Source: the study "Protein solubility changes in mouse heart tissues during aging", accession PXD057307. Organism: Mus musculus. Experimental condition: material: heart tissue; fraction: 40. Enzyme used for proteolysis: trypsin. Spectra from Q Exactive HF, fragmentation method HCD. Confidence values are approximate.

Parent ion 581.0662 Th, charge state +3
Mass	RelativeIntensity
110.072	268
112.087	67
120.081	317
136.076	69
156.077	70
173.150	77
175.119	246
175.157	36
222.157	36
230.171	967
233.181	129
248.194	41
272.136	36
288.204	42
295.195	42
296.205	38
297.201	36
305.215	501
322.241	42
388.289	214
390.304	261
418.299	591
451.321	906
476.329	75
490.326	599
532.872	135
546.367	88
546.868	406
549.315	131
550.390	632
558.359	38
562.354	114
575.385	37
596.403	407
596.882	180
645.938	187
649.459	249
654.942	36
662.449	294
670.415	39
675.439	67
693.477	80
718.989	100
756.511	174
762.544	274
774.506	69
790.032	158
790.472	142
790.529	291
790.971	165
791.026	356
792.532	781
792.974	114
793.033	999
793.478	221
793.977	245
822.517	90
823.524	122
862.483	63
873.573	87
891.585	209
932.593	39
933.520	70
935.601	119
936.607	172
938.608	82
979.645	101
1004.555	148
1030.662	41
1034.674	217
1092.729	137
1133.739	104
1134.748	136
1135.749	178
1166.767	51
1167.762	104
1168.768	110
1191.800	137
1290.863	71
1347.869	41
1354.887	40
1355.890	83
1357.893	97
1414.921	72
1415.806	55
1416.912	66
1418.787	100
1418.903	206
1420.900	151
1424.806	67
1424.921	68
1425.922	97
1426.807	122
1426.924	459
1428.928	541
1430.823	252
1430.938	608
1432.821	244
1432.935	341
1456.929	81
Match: [+304.2071]-IK[+304.2071]ELVVK[+304.2071]
How sure: 0.99
Theoretical neutral mass: 1740.1695 Da
Matched intensity: 32%
Bonds covered: 6 of 6
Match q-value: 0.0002
Species: Mus musculus
Neutral mass: 1740.177 Da
Assignments:
m/z 451.321: y1
m/z 550.390: y2
m/z 649.459: y3
m/z 762.544: y4
m/z 891.585: y5
m/z 662.449: y6++
m/z 418.299: b1
m/z 979.645: b3
m/z 490.326: b3++
m/z 1092.729: b4
m/z 546.868: b4++
m/z 1191.800: b5
m/z 596.403: b5++
m/z 1290.863: b6
m/z 645.938: b6++
m/z 873.573: y5-H2O
m/z 390.304: a1
m/z 575.385: p-NH3+++
m/z 675.439: internal K[+304.2071]EL
m/z 774.506: internal K[+304.2071]ELV
m/z 305.215: tag ion
Apparently also in the isolation window: [+304.2071]-K[+304.2071]AAALEFLNR, 3+, precursor 581.03. Ions: y1 175.119, y4 549.315, y7 862.483, y8 933.520, y9 1004.555